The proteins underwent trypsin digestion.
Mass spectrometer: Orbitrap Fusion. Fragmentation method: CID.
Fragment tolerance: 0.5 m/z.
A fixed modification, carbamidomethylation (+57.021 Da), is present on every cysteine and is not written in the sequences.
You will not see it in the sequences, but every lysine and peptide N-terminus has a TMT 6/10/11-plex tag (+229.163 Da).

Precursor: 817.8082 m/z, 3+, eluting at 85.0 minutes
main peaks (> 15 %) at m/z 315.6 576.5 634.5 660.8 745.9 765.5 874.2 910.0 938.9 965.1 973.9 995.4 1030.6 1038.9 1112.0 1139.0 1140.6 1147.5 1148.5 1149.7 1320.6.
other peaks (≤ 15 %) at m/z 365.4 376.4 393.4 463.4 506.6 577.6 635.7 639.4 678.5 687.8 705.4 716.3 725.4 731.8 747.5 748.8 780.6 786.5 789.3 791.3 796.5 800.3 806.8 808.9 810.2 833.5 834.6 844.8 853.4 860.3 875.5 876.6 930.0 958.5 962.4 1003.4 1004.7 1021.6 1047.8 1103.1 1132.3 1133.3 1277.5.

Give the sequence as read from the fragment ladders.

For the precursor at m/z 817.8082 in charge state 3+, the neutral mass is 2450.403 Da.

Stepping through the y ions from the C-terminus, beginning from water plus a proton (19.018):
y1 376.4: +357.4 = K(+229.16)
y2 463.4: +87.0 = S
y3 576.5: +113.1 = L/I
y4 705.4: +128.9 = E
y5 833.5: +128.1 = Q
y6 962.4: +128.9 = E
Between the last y ion and the whole peptide (MH+): 1489.0 = residues not identified by this step

b fragments, read from the N-terminus, starting with one proton (1.007):
b1 393.4: +392.4 = Y with the terminal +229.16
b3 634.5: +241.1 = possibly L/I + Q (order not shown)
b4 747.5: +113.0 = L/I
b5 875.5: +128.0 = Q
b6 1003.4: +127.9 = Q

Joining the ladders at b 1003.4 and y 962.4: 486.6 = possibly E + K(+229.16) (order not shown)

Partial sequence: Y[gap 241.1]LQQ[gap 486.6]EQELSK. L = Leu or Ile.

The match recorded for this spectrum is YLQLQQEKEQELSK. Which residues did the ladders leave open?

Gap 241.1 -> LQ (241.143)
Gap 486.6 -> EK[+229.1629] (486.300)
Total: 2450.399 Da calculated, 2450.403 Da from the precursor.

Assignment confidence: confident, 99%
Interpreted peaks: y1 = 376.4, y2 = 463.4, y3 = 576.5, y4 = 705.4, y5 = 833.5, y6 = 962.4, y7 2+ = 660.8, y8 2+ = 725.4, y9 2+ = 789.3, y10 2+ = 853.4, y12 2+ = 973.9, y13 2+ = 1030.6, b1 = 393.4, b3 = 634.5, b4 = 747.5, b5 = 875.5, b6 = 1003.4, b8 2+ = 745.9, b9 2+ = 810.2, b10 2+ = 874.2, b11 2+ = 938.9, b12 2+ = 995.4, b13 2+ = 1038.9, a1 = 365.4, y3 isotope = 577.6, y5 isotope = 834.6, b5 isotope = 876.6